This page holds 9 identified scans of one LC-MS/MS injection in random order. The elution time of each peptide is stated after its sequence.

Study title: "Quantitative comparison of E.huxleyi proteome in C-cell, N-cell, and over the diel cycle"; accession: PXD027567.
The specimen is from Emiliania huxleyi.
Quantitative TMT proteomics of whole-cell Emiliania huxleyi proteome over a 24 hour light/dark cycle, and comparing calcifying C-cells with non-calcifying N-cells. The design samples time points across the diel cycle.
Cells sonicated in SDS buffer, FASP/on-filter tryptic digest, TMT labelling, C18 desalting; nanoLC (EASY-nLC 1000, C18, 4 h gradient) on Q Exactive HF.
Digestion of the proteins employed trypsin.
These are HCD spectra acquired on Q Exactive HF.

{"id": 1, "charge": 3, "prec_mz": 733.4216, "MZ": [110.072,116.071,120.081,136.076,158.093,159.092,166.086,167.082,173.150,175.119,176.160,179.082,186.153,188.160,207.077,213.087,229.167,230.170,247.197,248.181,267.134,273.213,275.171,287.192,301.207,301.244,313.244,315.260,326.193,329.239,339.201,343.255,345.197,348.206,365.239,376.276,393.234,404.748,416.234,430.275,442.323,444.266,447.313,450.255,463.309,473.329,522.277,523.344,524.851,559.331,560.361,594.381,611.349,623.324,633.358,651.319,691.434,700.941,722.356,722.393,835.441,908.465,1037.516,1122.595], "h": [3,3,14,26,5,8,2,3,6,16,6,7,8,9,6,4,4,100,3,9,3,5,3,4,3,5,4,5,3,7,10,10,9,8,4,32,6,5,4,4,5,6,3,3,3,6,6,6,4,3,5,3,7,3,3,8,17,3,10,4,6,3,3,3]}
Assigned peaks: 120.081 [Imm-F], 136.076 [Imm-Y], 159.092 [Imm-W], 230.170 [cleaved tag], 365.239 [a1], 376.276 [y1], 393.234 [b1], 522.277 [b2], 523.344 [y2], 524.851 [y5++], 594.381 [y3], 623.324 [a3], 651.319 [b3], 691.434 [y4], 722.356 [b4], 835.441 [b5]
Top candidate: (+229.16)-YEEALWEK(+229.16)PAFK(+229.16) (99%)
Elution time: 171.3 minutes

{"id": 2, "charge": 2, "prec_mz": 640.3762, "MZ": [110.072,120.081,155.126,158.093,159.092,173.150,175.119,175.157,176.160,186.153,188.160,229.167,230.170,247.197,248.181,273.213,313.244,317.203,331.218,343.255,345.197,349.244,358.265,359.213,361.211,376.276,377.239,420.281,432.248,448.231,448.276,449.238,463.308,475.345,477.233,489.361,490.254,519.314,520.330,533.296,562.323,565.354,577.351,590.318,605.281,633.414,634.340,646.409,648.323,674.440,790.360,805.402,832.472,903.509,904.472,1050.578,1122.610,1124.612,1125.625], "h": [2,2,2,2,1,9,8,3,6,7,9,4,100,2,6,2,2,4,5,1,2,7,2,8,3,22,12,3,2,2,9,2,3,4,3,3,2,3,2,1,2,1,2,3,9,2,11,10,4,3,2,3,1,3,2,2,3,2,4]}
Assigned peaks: 120.081 [Imm-F], 230.170 [cleaved tag], 349.244 [a1], 358.265 [y1-H2O], 376.276 [y1], 377.239 [b1], 420.281 [a2], 448.276 [b2], 475.345 [y2], 519.314 [b3], 634.340 [b4], 646.409 [y4], 805.402 [b6], 832.472 [y6], 903.509 [y7], 904.472 [b7]
Top candidate: (+229.16)-FAADGNVK(+229.16) (99%)
Elution time: 71.3 minutes

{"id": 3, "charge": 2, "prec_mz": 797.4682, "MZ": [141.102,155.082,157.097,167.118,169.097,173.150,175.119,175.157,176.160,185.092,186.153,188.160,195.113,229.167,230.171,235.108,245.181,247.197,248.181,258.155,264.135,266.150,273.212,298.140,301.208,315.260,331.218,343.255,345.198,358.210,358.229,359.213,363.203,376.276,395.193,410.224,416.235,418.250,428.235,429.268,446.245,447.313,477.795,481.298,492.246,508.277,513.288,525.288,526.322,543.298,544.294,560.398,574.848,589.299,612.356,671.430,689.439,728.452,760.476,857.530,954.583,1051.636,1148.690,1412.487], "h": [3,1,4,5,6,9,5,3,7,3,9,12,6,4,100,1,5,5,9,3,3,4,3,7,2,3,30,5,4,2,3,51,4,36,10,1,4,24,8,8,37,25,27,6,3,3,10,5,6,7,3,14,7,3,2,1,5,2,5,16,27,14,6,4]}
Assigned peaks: 141.102 [PA-CO internal], 157.097 [SP-CO internal], 167.118 [PP-CO internal], 169.097 [PA internal], 185.092 [SP internal], 195.113 [PP internal], 230.171 [cleaved tag], 266.150 [PPA internal], 298.140 [PAE internal], 331.218 [a1], 359.213 [b1], 363.203 [PPPA internal], 376.276 [y1], 395.193 [PPAE internal], 418.250 [a2], 428.235 [b2-H2O], 429.268 [y6++], 446.245 [b2], 447.313 [y2], 477.795 [y7++], 492.246 [PPPAE internal], 508.277 [PPAEL internal], 525.288 [b3-H2O], 526.322 [y8++], 543.298 [b3], 560.398 [y3], 574.848 [y9++], 589.299 [PPPPAE internal], 671.430 [y4-H2O], 689.439 [y4], 760.476 [y5], 857.530 [y6], 954.583 [y7], 1051.636 [y8], 1148.690 [y9]
Top candidate: (+229.16)-ESPPPPAELAK(+229.16) (99%)
Elution time: 88.9 minutes

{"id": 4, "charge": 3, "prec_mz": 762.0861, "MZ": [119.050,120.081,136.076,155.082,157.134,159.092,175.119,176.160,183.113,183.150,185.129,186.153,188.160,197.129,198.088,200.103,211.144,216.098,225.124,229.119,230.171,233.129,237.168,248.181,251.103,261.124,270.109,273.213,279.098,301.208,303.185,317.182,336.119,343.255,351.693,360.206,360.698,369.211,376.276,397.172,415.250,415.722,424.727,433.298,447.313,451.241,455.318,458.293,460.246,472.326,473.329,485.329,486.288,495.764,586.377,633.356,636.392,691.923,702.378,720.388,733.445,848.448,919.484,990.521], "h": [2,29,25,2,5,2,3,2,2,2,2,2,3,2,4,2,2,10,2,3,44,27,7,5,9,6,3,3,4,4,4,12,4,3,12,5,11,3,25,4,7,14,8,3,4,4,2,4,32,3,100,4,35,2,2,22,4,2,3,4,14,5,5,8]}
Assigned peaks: 120.081 [Imm-F], 136.076 [Imm-Y], 157.134 [AI-CO internal], 183.150 [LP-CO internal], 185.129 [AI internal], 198.088 [SQ-H2O internal], 200.103 [QA internal], 211.144 [LP internal], 216.098 [SQ internal], 229.119 [ID internal], 230.171 [cleaved tag], 233.129 [PY-CO internal], 237.168 [y2++], 251.103 [DY-CO internal], 261.124 [PY internal], 273.213 [a1], 279.098 [DY internal], 301.208 [b1], 336.119 [DYG internal], 376.276 [y1], 415.250 [b2], 455.318 [y2-H2O], 458.293 [a3], 473.329 [y2], 486.288 [b3], 633.356 [b4], 636.392 [y3], 702.378 [b5-H2O], 720.388 [b5], 733.445 [y4], 848.448 [b6], 919.484 [b7], 990.521 [b8]
Top candidate: (+229.16)-ANAFSQAAIDYGLPYPK(+229.16) (99%)
Elution time: 193.8 minutes

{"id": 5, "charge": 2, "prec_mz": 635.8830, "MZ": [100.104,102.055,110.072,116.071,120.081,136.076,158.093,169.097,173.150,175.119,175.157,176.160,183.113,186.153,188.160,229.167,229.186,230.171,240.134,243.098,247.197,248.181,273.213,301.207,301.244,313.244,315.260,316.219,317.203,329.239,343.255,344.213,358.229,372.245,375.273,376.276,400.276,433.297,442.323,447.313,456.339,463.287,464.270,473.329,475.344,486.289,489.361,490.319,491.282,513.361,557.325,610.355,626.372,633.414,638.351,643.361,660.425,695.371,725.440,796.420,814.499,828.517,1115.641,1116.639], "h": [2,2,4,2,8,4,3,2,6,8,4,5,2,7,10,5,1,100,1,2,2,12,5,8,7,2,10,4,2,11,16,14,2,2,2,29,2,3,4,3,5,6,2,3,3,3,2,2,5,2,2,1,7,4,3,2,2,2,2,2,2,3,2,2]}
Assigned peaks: 120.081 [Imm-F], 230.171 [cleaved tag], 316.219 [a1], 344.213 [b1], 376.276 [y1], 463.287 [a2], 475.344 [y2], 491.282 [b2], 610.355 [a3], 633.414 [y4], 638.351 [b3], 695.371 [b4], 796.420 [b5]
Top candidate: (+229.16)-NFFGTVK(+229.16) (99%)
Elution time: 131.2 minutes

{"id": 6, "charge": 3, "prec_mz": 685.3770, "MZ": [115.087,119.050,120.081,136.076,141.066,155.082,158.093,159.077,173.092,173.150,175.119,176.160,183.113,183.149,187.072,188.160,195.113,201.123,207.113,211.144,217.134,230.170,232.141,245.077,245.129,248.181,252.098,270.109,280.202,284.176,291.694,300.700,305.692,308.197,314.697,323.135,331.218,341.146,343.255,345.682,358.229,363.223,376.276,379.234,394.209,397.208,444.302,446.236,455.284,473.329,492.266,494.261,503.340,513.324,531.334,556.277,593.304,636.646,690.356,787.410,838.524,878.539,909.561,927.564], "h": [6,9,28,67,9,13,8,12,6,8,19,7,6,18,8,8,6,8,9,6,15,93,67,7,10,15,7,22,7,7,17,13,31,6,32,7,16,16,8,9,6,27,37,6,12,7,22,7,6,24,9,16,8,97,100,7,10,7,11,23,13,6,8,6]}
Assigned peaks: 120.081 [Imm-F], 155.082 [AT-H2O internal], 158.093 [y1-NH3], 159.077 [AD-CO internal], 173.092 [AT internal], 175.119 [y1], 183.113 [LS-H2O internal], 183.149 [PI-CO internal], 187.072 [AD internal], 195.113 [PP internal], 201.123 [LS internal], 211.144 [PI internal], 217.134 [PF-CO internal], 230.170 [cleaved tag], 232.141 [y2], 245.129 [PF internal], 308.197 [PPI internal], 331.218 [b1], 345.682 [y6++], 379.234 [PPIA internal], 394.209 [y7++], 397.208 [PIAD internal], 444.302 [b2], 446.236 [y4], 494.261 [PPIAD internal], 503.340 [a3], 513.324 [b3-H2O], 531.334 [b3], 556.277 [PPFVD internal], 593.304 [y5], 690.356 [y6], 787.410 [y7], 838.524 [b6], 909.561 [b7]
Top candidate: (+229.16)-TLSPPIADATAPPFVDGR (99%)
Elution time: 180.7 minutes

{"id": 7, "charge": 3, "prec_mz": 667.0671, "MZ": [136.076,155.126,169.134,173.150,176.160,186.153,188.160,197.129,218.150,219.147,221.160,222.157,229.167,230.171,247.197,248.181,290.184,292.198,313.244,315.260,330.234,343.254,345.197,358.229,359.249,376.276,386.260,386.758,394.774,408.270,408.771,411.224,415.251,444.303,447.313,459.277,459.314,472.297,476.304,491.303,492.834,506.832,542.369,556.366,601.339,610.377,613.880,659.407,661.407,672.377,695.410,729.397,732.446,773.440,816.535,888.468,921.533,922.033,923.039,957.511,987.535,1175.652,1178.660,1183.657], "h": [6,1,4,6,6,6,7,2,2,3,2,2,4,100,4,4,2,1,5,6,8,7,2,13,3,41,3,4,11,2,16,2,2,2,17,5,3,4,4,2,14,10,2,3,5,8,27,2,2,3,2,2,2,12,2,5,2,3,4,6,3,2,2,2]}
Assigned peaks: 136.076 [Imm-Y], 169.134 [PV-CO internal], 197.129 [PV internal], 230.171 [cleaved tag], 330.234 [a1], 358.229 [b1], 359.249 [y1-NH3], 376.276 [y1], 408.771 [b3++], 411.224 [PVVD internal], 447.313 [y2], 459.277 [b2], 459.314 [TK(+229.16) internal], 506.832 [b5++], 556.366 [b6++], 610.377 [y3], 613.880 [b7++], 695.410 [b8++], 773.440 [y4], 816.535 [b3], 888.468 [y5], 987.535 [y6], 1183.657 [y8]
Top candidate: (+229.16)-QTK(+229.16)PVVDYYAK(+229.16) (99%)
Elution time: 95.7 minutes

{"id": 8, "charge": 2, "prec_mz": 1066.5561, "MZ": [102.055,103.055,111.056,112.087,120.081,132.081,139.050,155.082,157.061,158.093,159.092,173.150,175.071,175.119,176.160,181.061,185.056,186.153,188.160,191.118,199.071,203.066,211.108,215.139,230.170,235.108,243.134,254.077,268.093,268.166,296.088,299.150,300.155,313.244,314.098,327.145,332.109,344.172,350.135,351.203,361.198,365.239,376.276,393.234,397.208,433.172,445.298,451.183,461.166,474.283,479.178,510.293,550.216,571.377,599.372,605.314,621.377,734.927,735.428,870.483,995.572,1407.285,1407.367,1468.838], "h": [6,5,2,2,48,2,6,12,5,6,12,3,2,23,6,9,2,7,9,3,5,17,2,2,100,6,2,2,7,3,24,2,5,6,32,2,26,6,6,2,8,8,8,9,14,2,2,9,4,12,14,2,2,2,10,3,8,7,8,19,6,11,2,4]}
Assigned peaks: 102.055 [a1], 112.087 [Imm-R-NH3], 120.081 [Imm-F], 158.093 [y1-NH3], 159.092 [Imm-W], 175.119 [y1], 199.071 [b2-H2O], 230.170 [cleaved tag], 268.166 [PGL internal], 300.155 [GLE internal], 314.098 [b3-H2O], 332.109 [b3], 344.172 [y2-NH3], 350.135 [SDF internal], 361.198 [y2], 397.208 [PGLE internal], 451.183 [a4], 461.166 [b4-H2O], 474.283 [y3], 479.178 [b4], 510.293 [PGLEI internal], 550.216 [b5], 599.372 [PGSK(+229.16) internal], 734.927 [y11++], 735.428 [y11++ M+1], 870.483 [y7], 1468.838 [y11]
Top candidate: (+42.01)-SSDFANPGSK(+229.16)PGLEIWR (99%)
Elution time: 177.2 minutes

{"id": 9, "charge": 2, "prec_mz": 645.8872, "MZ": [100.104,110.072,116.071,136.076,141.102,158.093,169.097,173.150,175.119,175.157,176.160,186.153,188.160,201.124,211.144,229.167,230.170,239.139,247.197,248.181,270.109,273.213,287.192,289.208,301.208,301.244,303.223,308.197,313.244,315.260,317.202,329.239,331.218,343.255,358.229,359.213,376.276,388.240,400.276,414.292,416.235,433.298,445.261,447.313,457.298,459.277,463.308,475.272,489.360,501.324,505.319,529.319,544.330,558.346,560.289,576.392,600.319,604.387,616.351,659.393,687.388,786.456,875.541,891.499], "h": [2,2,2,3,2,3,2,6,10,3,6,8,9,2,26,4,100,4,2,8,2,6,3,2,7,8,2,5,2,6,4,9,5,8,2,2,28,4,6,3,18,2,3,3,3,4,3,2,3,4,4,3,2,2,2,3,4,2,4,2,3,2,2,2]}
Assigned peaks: 230.170 [cleaved tag], 273.213 [a1], 301.208 [b1], 376.276 [y1], 388.240 [a2], 416.235 [b2], 501.324 [a3], 505.319 [y2], 529.319 [b3], 604.387 [y3], 616.351 [b4], 659.393 [a5], 687.388 [b5], 786.456 [b6], 875.541 [y6]
Top candidate: (+229.16)-ADLSAVEK(+229.16) (99%)
Elution time: 88.2 minutes